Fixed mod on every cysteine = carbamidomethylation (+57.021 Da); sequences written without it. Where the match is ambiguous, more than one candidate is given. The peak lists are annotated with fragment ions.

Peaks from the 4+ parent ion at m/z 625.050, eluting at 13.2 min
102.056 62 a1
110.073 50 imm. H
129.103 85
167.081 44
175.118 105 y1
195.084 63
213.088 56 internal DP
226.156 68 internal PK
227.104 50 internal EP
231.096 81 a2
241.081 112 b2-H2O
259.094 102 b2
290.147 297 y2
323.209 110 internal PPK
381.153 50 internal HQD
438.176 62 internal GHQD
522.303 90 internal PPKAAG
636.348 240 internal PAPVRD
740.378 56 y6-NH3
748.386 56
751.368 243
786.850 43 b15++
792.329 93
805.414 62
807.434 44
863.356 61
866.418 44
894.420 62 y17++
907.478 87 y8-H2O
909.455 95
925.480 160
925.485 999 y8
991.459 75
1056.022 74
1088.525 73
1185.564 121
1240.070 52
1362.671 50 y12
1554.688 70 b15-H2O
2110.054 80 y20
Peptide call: EEEPPKAAGPEGHQDPAPVRDDR - 0.90
PTMs: none | Elemental formula: C104H161N33O39 | Calculated mass: 2496.1629 Da | Share of listed intensity explained: 67% | Bond coverage: 7 of 22 | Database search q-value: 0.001 | Precursor neutral mass: 2496.171 Da | Residues the ladder does not order: P4-K6, A7-E11, G12-D15, P16-D21

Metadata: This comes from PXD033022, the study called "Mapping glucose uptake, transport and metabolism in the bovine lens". organism=Bos taurus. The study maps glucose uptake, transport and metabolism across regions of ex vivo cultured bovine lenses, using MALDI imaging of stable isotope-labelled glucose metabolites over incubation times. A gel-based proteomics arm detects glucose transporters (GLUTs) in micro-dissected epithelium and fibre cell regions of fresh lenses. Peptides were generated by digestion with trypsin. Mass spectrometer: TripleTOF 5600.